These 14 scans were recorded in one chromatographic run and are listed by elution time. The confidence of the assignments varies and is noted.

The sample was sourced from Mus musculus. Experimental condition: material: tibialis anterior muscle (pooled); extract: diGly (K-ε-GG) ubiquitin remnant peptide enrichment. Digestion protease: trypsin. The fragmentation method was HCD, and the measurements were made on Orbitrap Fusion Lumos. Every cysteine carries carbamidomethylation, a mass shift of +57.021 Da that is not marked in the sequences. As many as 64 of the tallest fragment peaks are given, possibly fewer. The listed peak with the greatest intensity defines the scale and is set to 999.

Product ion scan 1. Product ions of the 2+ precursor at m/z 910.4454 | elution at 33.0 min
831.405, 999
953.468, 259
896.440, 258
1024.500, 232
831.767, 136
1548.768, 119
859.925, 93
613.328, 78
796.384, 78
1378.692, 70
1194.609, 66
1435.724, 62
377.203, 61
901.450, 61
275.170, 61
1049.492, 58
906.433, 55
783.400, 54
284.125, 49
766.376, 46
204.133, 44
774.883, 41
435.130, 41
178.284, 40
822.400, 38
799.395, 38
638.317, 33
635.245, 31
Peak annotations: y2 +GK (204.133) | y3 +A (275.170) | y7 (613.328) | y9 +P[Oxidation]G (783.400) | y10 +P[Oxidation] (896.440) | y11 +G (953.468) | y12 +A (1024.500) | y14 +GI (1194.609) | y16 +PS (1378.692) | y17 +G (1435.724) | y18 +P[Oxidation] (1548.768) | y18²⁺ (774.883) | y19²⁺ +P[Oxidation] (831.405) | y20²⁺ +G (859.925) | b9 (796.384) | y9-NH3 (766.376) | y19-H2O²⁺ (822.400) | b11-H2O (906.433) | precursor-H2O²⁺ (901.450) | int GP[Oxidation]P[Oxidation] (284.125)
Ranked matches: {"TGP[Oxidation]P[Oxidation]GPSGIAGP[Oxidation]P[Oxidation]GPP[Oxidation]GAAGK": "likely"}

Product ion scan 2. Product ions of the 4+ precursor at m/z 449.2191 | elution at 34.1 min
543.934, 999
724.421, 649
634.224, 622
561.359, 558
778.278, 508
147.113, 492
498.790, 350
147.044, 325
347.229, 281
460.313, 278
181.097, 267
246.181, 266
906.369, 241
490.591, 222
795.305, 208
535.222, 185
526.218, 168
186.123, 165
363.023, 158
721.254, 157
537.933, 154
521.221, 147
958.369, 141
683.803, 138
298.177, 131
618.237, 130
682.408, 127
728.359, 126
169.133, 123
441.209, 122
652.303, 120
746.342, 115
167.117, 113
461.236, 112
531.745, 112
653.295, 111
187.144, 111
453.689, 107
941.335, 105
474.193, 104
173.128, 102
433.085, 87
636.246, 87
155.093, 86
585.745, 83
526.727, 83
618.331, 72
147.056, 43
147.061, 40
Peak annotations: y1 +K (147.113) | y2 +V (246.181) | y3 +T (347.229) | y4 +L (460.313) | y5 +T (561.359) | y6 +Y (724.421) | y9²⁺ +SGK (498.790) | y13³⁺ (490.591) | y14³⁺ +C (543.934) | b8 (941.335) | b9²⁺ +K (535.222) | b9-H2O²⁺ (526.218) | int GK (186.123) | int DRSD (474.193)
Ranked matches: {"YCDRSDSGKYTLTVK with an M+1 precursor": "confident"}
PTMs: only the fixed ones; Molecular formula: C76H121N21O27S

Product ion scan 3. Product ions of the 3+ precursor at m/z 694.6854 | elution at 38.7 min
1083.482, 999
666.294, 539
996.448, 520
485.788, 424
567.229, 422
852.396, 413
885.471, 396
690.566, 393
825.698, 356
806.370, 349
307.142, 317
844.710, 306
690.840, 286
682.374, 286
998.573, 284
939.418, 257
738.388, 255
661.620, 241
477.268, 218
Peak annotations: y2 +CK (307.142) | y4 +ME (567.229) | y5 +V (666.294) | y7 +SV (852.396) | y8 +S (939.418) | y9 +G (996.448) | y10 +S (1083.482) | b7 (885.471) | b8 +L (998.573)
Ranked matches: {"KLK[GG]ETNGLSGSSVVMECK with an M+1 precursor": "likely", "K[GG]LKETNGLSGSSVVMECK with an M+1 precursor": "unlikely"}

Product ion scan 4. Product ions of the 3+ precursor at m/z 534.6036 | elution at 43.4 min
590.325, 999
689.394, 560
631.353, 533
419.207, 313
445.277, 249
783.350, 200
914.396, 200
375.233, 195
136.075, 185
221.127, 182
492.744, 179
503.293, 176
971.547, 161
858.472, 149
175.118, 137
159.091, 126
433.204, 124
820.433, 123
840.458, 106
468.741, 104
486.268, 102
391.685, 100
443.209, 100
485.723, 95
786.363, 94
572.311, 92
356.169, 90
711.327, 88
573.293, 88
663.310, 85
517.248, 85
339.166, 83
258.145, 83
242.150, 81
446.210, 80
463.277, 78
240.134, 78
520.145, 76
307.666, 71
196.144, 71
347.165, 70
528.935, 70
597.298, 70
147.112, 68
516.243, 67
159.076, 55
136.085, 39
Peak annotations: y1 +R (175.118) | y3 +LS (375.233) | y4 +Q (503.293) | y5 +S (590.325) | y6 +V (689.394) | y7 +M (820.433) | b2 +QL (242.150) | b3 +D[Dehydrated] (339.166) | b6 +EKD (711.327) | b6²⁺ (356.169) | b7²⁺ +A (391.685) | y4-NH3 (486.268) | y5-H2O (572.311) | y5-NH3 (573.293) | b6-H2O²⁺ (347.165) | int EK-H2O (240.134) | int EK (258.145)
Ranked matches: {"QLD[Dehydrated]EKDAMVSQLSR": "possible", "QLDEKD[Dehydrated]AMVSQLSR": "unlikely", "QLDE[Dehydrated]KDAMVSQLSR": "unlikely"}

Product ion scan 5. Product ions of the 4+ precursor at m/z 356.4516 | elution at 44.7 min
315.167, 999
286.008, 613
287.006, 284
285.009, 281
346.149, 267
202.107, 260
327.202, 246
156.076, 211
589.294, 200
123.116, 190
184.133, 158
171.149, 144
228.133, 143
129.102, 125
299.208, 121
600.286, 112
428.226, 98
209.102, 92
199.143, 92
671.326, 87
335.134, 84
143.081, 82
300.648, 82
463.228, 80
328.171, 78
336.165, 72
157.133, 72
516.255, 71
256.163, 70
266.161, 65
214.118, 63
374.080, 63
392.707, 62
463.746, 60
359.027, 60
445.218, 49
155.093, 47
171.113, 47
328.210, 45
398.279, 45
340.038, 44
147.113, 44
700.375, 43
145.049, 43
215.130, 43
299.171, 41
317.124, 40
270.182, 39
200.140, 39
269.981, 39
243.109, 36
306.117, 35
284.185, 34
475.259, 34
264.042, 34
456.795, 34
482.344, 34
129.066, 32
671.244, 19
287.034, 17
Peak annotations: y2 +YH[Oxidation] (335.134) | y3 +K (463.228) | y4 +H (600.286) | y4²⁺ (300.648) | y5 +A (671.326) | y5²⁺ (336.165) | y6²⁺ +L (392.707) | y7²⁺ +A (428.226) | y8²⁺ +A (463.746) | b2 +VV (199.143) | b3 +A (270.182) | b4 +G (327.202) | y2-H2O (317.124) | y3-H2O (445.218) | a2 (171.149) | a4 (299.208)
Ranked matches: {"VVAGVAAALAHKYH[Oxidation]": "possible"}

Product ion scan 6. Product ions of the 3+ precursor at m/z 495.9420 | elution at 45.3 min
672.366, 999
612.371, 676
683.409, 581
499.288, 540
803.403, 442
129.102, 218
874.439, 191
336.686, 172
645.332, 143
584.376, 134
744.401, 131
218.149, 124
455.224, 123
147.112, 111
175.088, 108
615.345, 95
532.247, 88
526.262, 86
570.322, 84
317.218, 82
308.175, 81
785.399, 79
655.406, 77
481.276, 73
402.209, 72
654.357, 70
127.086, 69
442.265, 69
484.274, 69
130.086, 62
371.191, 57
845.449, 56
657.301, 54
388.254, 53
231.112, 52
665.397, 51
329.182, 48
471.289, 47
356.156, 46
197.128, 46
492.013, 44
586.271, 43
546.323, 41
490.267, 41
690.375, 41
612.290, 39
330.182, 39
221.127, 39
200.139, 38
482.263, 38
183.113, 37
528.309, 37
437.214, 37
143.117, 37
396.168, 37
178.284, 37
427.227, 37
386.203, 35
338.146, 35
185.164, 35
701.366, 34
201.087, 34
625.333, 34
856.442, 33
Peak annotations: none made
Ranked matches: no reliable match

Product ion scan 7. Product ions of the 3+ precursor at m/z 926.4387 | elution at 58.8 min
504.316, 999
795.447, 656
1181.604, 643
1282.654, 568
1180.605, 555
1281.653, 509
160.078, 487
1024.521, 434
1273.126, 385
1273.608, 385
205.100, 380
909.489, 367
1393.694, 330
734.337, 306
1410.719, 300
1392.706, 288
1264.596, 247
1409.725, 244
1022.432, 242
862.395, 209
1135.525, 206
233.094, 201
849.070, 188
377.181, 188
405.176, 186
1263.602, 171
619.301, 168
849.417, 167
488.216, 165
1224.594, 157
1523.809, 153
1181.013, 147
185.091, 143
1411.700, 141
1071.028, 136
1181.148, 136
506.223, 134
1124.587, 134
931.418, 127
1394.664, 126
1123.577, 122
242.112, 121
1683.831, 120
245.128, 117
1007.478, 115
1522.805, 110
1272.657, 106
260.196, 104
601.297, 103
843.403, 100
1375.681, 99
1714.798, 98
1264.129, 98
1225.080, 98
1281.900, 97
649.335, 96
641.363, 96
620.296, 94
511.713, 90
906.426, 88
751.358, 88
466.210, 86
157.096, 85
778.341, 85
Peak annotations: y2 +IK (260.196) | y4 +PF (504.316) | y7 +PGH (795.447) | y8 +N (909.489) | y9 +D (1024.521) | y10 +V (1123.577) | y11 +G (1180.605) | y12 +T (1281.653) | y13 +Q (1409.725) | y14 +I (1522.805) | y16²⁺ +Q[Deamidated]C (906.426) | y19²⁺ +TLD (1071.028) | y22²⁺ +SGY (1224.594) | y23²⁺ +P (1273.126) | y23³⁺ (849.070) | b2 +MT (233.094) | y9-NH3 (1007.478) | y13-NH3 (1392.706) | y23-NH3²⁺ (1264.596) | a2 (205.100) | int GV (157.096) | int PS (185.091) | int PSG (242.112) | int PF (245.128) | int PSGY (405.176) | int PSGYT (506.223) | y10 13C (1124.587) | y11 13C (1181.604) | y12 13C (1282.654) | y13 13C (1410.719) | y14 13C (1523.809)
Ranked matches: {"MTPSGYTLDQ[Deamidated]CIQTGVDNPGHPFIK": "possible", "MTPSGYTLDQCIQTGVDNPGHPFIK with an M+1 precursor": "unlikely", "MTPSGYTLDQCIQ[Deamidated]TGVDNPGHPFIK": "unlikely"}

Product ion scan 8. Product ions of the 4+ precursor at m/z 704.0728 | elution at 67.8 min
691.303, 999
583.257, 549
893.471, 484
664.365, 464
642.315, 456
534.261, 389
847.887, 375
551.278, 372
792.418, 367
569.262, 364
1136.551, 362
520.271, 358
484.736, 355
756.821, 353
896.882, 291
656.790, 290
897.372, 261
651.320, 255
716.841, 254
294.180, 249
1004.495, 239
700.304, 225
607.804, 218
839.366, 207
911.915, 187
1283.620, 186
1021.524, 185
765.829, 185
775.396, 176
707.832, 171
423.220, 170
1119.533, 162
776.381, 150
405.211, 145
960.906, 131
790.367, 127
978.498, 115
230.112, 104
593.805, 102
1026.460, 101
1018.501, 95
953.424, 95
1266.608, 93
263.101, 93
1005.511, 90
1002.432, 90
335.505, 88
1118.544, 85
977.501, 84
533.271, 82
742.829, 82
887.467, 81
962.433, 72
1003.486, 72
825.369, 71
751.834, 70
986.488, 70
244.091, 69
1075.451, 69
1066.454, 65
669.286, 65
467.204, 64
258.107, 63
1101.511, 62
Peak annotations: y2 +FK (294.180) | y3 +E (423.220) | y4 +Q (551.278) | y5 +I (664.365) | y6 +Q (792.418) | y7 +T (893.471) | y8 +Q (1021.524) | y9 +D (1136.551) | y10 +F (1283.620) | y10²⁺ (642.315) | y11²⁺ +M (707.832) | b10 (1066.454) | b11²⁺ +V (583.257) | b12²⁺ +F (656.790) | b13²⁺ +S (700.304) | b13³⁺ (467.204) | b14²⁺ +M (765.829) | b15²⁺ +F (839.366) | b16²⁺ +D (896.882) | b17²⁺ +Q (960.906) | b19²⁺ +TQ (1075.451) | y3-H2O (405.211) | y4-H2O (533.271) | y4-NH3 (534.261) | y6-NH3 (775.396) | y8-NH3 (1004.495) | y9-H2O (1118.544) | y9-NH3 (1119.533) | y10-NH3 (1266.608) | y12-NH3²⁺ (742.829) | b10-H3PO4²⁺ (484.736) | b12-H3PO4²⁺ (607.804) | b13-H3PO4²⁺ (651.320) | b13-H2O²⁺ (691.303) | b14-H3PO4²⁺ (716.841) | b14-H2O²⁺ (756.821) | b15-H3PO4²⁺ (790.367) | b16-H3PO4²⁺ (847.887) | b17-H3PO4²⁺ (911.915) | b18-H3PO4²⁺ (962.433) | b18-H2O²⁺ (1002.432) | b19-H3PO4²⁺ (1026.460) | int QT (230.112) | int DQ (244.091) | int QE (258.107) | int FD (263.101)
Ranked matches: {"RRAGAEGS[Phospho]SNVFSMFDQTQIQEFK": "possible", "RRAGAEGSS[Phospho]NVFSMFDQTQIQEFK": "possible"}

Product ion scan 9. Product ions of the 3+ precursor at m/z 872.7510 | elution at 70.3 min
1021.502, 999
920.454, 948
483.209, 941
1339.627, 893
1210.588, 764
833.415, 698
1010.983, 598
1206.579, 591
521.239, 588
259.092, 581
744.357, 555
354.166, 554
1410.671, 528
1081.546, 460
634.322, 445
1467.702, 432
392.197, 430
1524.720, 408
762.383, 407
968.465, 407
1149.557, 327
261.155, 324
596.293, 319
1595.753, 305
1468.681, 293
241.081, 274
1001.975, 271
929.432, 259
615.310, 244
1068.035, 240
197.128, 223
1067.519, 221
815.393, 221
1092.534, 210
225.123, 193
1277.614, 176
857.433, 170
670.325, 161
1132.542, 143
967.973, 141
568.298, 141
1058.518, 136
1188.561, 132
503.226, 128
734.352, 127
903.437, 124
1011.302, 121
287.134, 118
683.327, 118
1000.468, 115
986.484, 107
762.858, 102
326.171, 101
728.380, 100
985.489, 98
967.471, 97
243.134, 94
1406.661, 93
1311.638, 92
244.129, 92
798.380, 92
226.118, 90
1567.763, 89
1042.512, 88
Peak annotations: y2 +NK (261.155) | y3 +M (392.197) | y4 +E (521.239) | y5 +I (634.322) | y6 +Q (762.383) | y7 +A (833.415) | y8 +S (920.454) | y9 +T (1021.502) | y10 +A (1092.534) | y11 +G (1149.557) | y12 +G (1206.579) | y13 +A (1277.614) | y14 +E (1406.661) | y18²⁺ (967.471) | y19²⁺ +S[Dehydrated] (1001.975) | y20²⁺ +I (1058.518) | b2 +EL (243.134) | b6 (683.327) | b8 +ER (968.465) | b9 +L (1081.546) | b10 +E (1210.588) | b11 +E (1339.627) | b11²⁺ (670.325) | b12 +A (1410.671) | b13 +G (1467.702) | b13²⁺ (734.352) | b14 +G (1524.720) | b14²⁺ (762.858) | b15 +A (1595.753) | b15²⁺ (798.380) | y2-NH3 (244.129) | y4-H2O (503.226) | y8-NH3 (903.437) | y11-NH3 (1132.542) | y12-H2O (1188.561) | b2-H2O (225.123) | b3-H2O (354.166) | b4-H2O (483.209) | b5-H2O (596.293) | a11 (1311.638) | a15 (1567.763) | int EE-H2O (241.081) | int EE (259.092) | int SAQ (287.134) | y18²⁺ 13C (967.973)
Ranked matches: {"ELEEIS[Dehydrated]ERLEEAGGATSAQIEMNK": "possible", "ELEEISERLE[Dehydrated]EAGGATSAQIEMNK": "unlikely", "ELEEISE[Dehydrated]RLEEAGGATSAQIEMNK": "unlikely", "ELEE[Dehydrated]ISERLEEAGGATSAQIEMNK": "unlikely"}

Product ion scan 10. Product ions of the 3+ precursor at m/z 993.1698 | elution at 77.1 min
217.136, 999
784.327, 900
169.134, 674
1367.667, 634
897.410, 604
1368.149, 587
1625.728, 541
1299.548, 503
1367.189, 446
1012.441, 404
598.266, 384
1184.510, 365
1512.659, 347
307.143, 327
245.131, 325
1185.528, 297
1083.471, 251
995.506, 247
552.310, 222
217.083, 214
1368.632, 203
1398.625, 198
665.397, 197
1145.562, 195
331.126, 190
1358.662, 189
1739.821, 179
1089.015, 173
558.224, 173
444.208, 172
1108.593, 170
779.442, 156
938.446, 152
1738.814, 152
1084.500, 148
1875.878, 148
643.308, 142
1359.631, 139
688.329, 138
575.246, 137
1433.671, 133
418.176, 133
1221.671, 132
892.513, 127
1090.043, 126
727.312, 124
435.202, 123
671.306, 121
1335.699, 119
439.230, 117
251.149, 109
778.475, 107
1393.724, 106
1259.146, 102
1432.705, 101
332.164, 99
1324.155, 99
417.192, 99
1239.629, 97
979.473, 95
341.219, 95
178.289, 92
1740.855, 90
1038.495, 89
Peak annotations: y2 +CK (307.143) | y3 +Q (435.202) | y4 +Y (598.266) | y5 +E (727.312) | y6 +G (784.327) | y7 +I (897.410) | y8 +D (1012.441) | y9 +A (1083.471) | y10 +T (1184.510) | y11 +D (1299.548) | y12 +V (1398.625) | y13 +N (1512.659) | y14 +L (1625.728) | y15 +I (1738.814) | y16 +H (1875.878) | y16²⁺ (938.446) | y18²⁺ +SI (1038.495) | y19²⁺ +T (1089.015) | y20²⁺ +L (1145.562) | y22²⁺ +NL (1259.146) | y24²⁺ +SE (1367.189) | y25²⁺ +M (1432.705) | b2 +IM (245.131) | b3 +S (332.164) | b5 +EN (575.246) | b6 +L (688.329) | b11 (1239.629) | y3-H2O (417.192) | y3-NH3 (418.176) | y24-NH3²⁺ (1358.662) | b5-NH3 (558.224) | b6-NH3 (671.306) | b12-NH3 (1335.699) | a2 (217.136) | int SE (217.083) | int IH (251.149) | int SEN (331.126) | int NLL (341.219) | int TSIH (439.230) | int SENL (444.208) | y15 13C (1739.821)
Ranked matches: {"IMSENLLTSIHILNVDTADIGEYQCK": "probable"}
PTMs: only the fixed ones; Molecular formula: C128H209N33O44S2

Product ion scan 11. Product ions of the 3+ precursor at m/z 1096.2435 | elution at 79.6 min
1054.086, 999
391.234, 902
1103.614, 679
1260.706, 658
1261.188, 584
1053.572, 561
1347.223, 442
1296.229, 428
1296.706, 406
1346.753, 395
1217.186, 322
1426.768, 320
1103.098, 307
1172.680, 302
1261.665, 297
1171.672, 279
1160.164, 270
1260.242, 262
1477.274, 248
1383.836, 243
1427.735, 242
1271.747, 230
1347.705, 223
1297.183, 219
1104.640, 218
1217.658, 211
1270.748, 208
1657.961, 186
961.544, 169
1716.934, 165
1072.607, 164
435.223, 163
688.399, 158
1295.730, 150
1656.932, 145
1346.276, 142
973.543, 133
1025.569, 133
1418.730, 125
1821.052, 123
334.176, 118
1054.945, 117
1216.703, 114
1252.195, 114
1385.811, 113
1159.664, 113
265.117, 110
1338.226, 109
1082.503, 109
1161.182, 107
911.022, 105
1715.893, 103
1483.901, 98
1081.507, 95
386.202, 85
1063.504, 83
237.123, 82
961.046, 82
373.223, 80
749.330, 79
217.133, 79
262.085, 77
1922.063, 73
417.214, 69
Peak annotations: none made
Ranked matches: not identified

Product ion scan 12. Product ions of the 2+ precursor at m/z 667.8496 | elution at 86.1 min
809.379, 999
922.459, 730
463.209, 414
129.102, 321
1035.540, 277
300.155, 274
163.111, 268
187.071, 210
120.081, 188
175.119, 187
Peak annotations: y5 (809.379) | y6 +L (922.459) | y7 +L (1035.540) | b2 +EG (187.071) | b3 +L (300.155) | y1-H2O (129.102)
Ranked matches: {"EGLLLW[Dioxidation]CQRK": "possible"}

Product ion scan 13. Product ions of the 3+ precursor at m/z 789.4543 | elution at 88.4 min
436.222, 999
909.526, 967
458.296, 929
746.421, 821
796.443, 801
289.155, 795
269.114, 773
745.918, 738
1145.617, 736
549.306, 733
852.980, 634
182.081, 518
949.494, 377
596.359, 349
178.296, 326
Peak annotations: y4 (458.296) | y14²⁺ (745.918) | y15²⁺ +T (796.443) | y16²⁺ +L (852.980) | y17²⁺ +L (909.526) | b2 +[Formyl]-LF (289.155) | b3 +F (436.222) | b4 +I (549.306) | y14²⁺ 13C (746.421)
Ranked matches: {"[Formyl]-LFFILLTPANHSVADKIPLTK": "unlikely"}

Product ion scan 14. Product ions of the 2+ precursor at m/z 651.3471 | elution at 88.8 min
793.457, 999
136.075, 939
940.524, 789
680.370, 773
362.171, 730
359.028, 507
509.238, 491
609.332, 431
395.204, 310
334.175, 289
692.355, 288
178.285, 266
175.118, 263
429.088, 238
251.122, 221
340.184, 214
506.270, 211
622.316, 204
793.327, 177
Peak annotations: y1 +R (175.118) | y3 +GY (395.204) | y5 +LT (609.332) | y6 +A (680.370) | y7 +L (793.457) | y8 +F (940.524) | b3 +[Formyl]-LGY (362.171) | b4 +F (509.238) | b5 +L (622.316) | a3 (334.175) | Y immonium (136.075)
Ranked matches: {"[Formyl]-LGYFLALTGYR": "probable"}
PTMs: formylation on the N-terminus; Molecular formula: C63H92N14O16